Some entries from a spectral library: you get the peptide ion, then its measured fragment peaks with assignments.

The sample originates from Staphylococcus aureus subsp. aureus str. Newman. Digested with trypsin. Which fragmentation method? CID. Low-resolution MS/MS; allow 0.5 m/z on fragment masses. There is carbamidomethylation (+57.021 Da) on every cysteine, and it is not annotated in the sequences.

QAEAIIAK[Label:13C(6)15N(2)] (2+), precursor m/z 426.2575
155.09,1.4
207.10,3.6
226.15,2.7 [y2]
235.02,2.5
291.83,1.5
299.15,3.5
307.14,1.6
312.14,2.1 [b3-NH3]
327.17,2.4
339.28,12.5 [y3]
348.26,1.6
355.24,1.6
361.89,1.8
363.38,1.9
368.32,1.6
379.52,1.7
382.08,1.6
383.25,7.8 [b4-NH3]
388.14,1.9
390.23,2.0
391.20,2.3
394.31,2.5
397.16,1.6
398.22,1.8
401.55,2.9
402.54,2.2
403.57,1.9
404.93,9.1
406.00,1.4
407.44,3.6
408.33,8.9
409.23,4.1
410.67,3.2
411.45,4.9
413.68,3.2
414.35,4.2
415.04,1.6
417.22,100.0 [p-H2O^2]
419.71,2.2
452.38,4.6 [y4]
468.32,2.5
477.35,2.0
478.45,1.4
485.93,5.8
492.06,5.1
496.18,10.9 [b5-NH3]
500.45,1.4
512.56,2.0
513.50,3.8
514.64,1.7
518.46,1.6
521.48,26.4
523.42,3.2 [y5]
524.44,10.3
525.34,1.5
530.02,6.8
535.66,1.7
541.96,5.5
544.94,2.2
565.42,1.8
609.35,3.3 [b6-NH3]
613.38,1.4
650.30,1.4
652.42,4.0 [y6]
P(correct): 99%

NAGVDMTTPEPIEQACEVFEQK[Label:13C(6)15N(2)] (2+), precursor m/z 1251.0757
540.36,12.1
541.45,6.4
559.46,11.2 [y4]
571.33,4.9 [b6-NH3]
638.42,5.2
658.48,5.4 [y5]
737.47,8.9
754.49,9.7
755.40,12.8
772.51,11.5 [b8-H2O]
773.42,14.6 [b8-NH3]
787.59,7.8 [y6]
790.46,11.0 [b8]
847.74,11.2 [y14-H2O^2]
856.44,8.2 [y14^2]
881.49,100.0
882.52,20.6
947.61,12.5 [y7]
948.77,6.6 [y7 M+1]
994.71,21.0
998.43,5.2 [b10-H2O]
1000.76,5.4
1004.76,13.7
1016.57,6.6 [b10]
1018.70,5.1 [y8]
1062.68,6.6
1066.69,5.1
1119.59,5.2
1123.68,20.9
1129.65,5.4 [y9-NH3]
1146.68,10.9 [y9]
1158.76,11.3 [y20^2]
1220.72,5.3
1224.84,5.7
1226.75,10.5 [b12]
1233.35,36.8
1234.24,6.6
1236.77,10.2
1275.76,12.6 [y10]
1276.83,12.0 [y10 M+1]
1355.80,6.7 [b13]
1365.81,9.8
1485.82,37.5 [y12]
1486.95,25.3 [y12 M+1]
1489.81,7.8
1494.75,10.4
1495.94,8.1
1507.75,6.0
1554.87,6.8 [b15]
1603.02,9.2
1604.04,8.3
1607.93,5.6
1609.00,6.8
1621.90,8.1
1710.92,6.6
1711.93,98.8 [y14]
1712.98,92.3 [y14 M+1]
1812.98,27.0 [y15]
1814.10,21.0 [y15 M+1]
1895.17,5.8
1896.10,6.7
1914.10,15.1 [y16]
1915.16,5.9 [y16 M+1]
1943.89,6.5
P(correct): 99%